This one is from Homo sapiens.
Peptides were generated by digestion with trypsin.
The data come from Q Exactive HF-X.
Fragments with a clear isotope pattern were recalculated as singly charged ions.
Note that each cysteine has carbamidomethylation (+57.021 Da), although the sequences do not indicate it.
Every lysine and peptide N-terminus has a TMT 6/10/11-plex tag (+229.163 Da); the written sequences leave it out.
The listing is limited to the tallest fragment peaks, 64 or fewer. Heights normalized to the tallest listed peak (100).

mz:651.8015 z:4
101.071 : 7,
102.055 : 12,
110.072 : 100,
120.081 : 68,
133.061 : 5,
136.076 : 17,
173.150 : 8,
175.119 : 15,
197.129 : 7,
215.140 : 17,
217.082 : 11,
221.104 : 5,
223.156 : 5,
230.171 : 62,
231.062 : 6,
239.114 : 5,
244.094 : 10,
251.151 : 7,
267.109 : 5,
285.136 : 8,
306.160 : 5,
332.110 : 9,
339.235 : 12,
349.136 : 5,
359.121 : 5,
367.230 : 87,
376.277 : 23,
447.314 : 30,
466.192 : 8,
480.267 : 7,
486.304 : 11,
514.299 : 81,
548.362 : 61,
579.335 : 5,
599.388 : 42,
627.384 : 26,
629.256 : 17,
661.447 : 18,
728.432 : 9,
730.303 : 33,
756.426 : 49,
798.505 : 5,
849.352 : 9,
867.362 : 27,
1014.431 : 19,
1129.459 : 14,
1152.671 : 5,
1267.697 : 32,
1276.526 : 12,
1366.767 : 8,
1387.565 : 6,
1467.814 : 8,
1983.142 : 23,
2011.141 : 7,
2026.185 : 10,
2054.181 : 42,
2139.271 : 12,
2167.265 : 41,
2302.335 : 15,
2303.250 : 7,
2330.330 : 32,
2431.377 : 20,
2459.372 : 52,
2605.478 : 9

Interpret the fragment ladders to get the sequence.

Charge 4+ and m/z 651.8015 put the neutral mass of the precursor at 2603.177 Da.

Series: y; read from: C-terminus; start: water plus a proton (19.018):
y1 175.119: +156.101 = R
y2 306.160: +131.041 = M
y3 466.192: +160.032 = C(+57.02)
y4 629.256: +163.064 = Y
y5 730.303: +101.047 = T
y6 867.362: +137.059 = H
y7 1014.431: +147.069 = F
y8 1129.459: +115.028 = D
y9 1276.526: +147.067 = F
MH+ minus the last y ion: 1327.66 = a gap of unknown composition

Starting from a proton (1.007), the b series reads from the N-terminus:
b1 367.230: +366.223 = H with the terminal +229.16
b2 514.299: +147.069 = F
b3 627.384: +113.085 = L/I
b4 756.426: +129.042 = E

Joining the ladders at b 756.426 and y 1276.526: 572.24 = a gap of unknown composition

So far the sequence reads HFLE[572.24]FDFHTYCMR, with masses in place of the unread parts. Leu and Ile weigh the same, so both are written L.

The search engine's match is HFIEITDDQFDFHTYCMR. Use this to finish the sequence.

- ITDDQ: calculated 572.244, observed 572.24
The whole peptide comes to 2603.178 Da, against 2603.177 measured.

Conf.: 0.99
Annotated peaks:
* 110.072 = Imm-H
* 367.230 = b1+
* 514.299 = b2+
* 120.081 = Imm-F
* 230.171 = cleaved tag
* 756.426 = b4+
* 599.388 = a3+
* 730.303 = y5+
* 867.362 = y6+
* 627.384 = b3+
* 1014.431 = y7+
* 215.140 = internal IT
* 629.256 = y4+
* 136.076 = Imm-Y
* 175.119 = y1+
* 1129.459 = y8+
* 339.235 = a1+
* 102.055 = Imm-E
* 1276.526 = y9+
* 486.304 = a2+
* 217.082 = internal TD
* 244.094 = internal DQ
* 728.432 = a4+
* 332.110 = internal TDD
* 849.352 = y6-H2O+
* 466.192 = y3+
* 285.136 = internal FH
* 197.129 = internal IT-H2O
* 101.071 = Imm-Q
* 231.062 = internal DD
* 1387.565 = y10-NH3+
* 221.104 = internal HT-H2O
* 306.160 = y2+
* 239.114 = internal HT
* 359.121 = internal DDQ